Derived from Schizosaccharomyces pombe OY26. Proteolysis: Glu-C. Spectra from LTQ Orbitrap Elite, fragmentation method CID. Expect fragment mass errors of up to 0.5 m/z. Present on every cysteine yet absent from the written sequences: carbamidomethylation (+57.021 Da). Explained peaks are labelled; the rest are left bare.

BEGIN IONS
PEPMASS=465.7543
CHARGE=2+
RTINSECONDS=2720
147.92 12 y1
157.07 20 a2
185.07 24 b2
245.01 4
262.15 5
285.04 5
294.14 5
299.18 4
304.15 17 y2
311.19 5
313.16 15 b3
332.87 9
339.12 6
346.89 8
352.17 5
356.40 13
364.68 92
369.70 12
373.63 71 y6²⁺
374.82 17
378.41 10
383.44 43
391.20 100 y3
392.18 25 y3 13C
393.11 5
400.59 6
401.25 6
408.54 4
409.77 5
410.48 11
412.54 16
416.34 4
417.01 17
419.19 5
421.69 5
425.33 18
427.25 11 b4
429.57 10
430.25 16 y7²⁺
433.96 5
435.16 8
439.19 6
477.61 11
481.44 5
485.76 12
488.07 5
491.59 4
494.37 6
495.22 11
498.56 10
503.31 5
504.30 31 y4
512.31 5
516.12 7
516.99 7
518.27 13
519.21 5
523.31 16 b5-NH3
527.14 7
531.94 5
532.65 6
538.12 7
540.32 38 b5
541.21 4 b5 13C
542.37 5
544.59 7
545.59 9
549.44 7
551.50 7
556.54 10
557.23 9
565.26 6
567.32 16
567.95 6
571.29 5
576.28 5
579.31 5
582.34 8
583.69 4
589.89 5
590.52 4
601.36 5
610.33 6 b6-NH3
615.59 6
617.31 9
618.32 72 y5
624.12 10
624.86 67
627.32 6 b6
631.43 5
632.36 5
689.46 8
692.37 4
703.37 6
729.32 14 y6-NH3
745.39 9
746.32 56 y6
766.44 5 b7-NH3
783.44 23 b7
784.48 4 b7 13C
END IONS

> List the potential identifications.
ALQNLSRE
Chance of being right: 0.99
Other candidates: none

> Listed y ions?
y1, y2, y3, y4, y5, y6 and y7.

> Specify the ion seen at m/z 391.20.
Identity of m/z 391.20: y3 - the last 3 residues (SRE), charge 1+.

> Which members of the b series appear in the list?
b2, b3, b4, b5, b6 and b7.